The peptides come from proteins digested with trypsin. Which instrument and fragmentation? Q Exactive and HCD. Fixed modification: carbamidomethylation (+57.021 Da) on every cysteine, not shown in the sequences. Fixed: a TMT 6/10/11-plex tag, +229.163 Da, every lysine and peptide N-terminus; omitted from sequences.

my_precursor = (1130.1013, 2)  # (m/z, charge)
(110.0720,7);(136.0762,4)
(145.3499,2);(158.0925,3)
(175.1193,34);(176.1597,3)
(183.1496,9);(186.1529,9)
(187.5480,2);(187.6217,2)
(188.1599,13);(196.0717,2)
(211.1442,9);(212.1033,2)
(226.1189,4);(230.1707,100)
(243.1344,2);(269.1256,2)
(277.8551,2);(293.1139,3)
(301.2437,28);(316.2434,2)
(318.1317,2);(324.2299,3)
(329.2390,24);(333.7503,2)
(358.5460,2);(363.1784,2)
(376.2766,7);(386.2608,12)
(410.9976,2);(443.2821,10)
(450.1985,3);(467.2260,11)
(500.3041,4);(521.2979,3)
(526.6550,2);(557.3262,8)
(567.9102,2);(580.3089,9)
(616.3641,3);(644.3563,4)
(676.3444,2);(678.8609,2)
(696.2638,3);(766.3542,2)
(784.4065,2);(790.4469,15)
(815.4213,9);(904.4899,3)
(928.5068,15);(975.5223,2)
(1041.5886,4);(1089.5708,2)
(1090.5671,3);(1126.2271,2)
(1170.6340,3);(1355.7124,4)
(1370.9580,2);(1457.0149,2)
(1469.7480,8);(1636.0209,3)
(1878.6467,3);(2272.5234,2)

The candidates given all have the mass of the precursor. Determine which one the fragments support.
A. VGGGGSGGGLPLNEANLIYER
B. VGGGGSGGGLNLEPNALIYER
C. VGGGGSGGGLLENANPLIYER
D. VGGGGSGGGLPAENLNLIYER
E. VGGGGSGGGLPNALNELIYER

It is C, VGGGGSGGGLLENANPLIYER. b and y ions matched: 11 for A, 12 for B, 19 for C, 11 for D and 11 for E.

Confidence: 99%
Interpreted peaks: 136.08 -> immonium Y; 158.09 -> y1-17; 175.12 -> y1; 183.15 -> int(PL-28); 211.14 -> int(PL); 212.10 -> int(NP); 230.17 -> tag ion; 243.13 -> int(LE); 293.11 -> int(YE); 301.24 -> a1; 324.23 -> int(PLI); 329.24 -> b1; 386.26 -> b2; 443.28 -> b3; 450.20 -> y3-17; 467.23 -> y3; 500.30 -> b4; 557.33 -> b5; 580.31 -> y4; 616.36 -> a6; 644.36 -> b6; 790.45 -> y6; 815.42 -> b9; 904.49 -> y7; 928.51 -> b10; 975.52 -> y8; 1041.59 -> b11; 1089.57 -> y9; 1090.57 -> y9 isotope; 1170.63 -> b12; 1355.71 -> b14; 1469.75 -> b15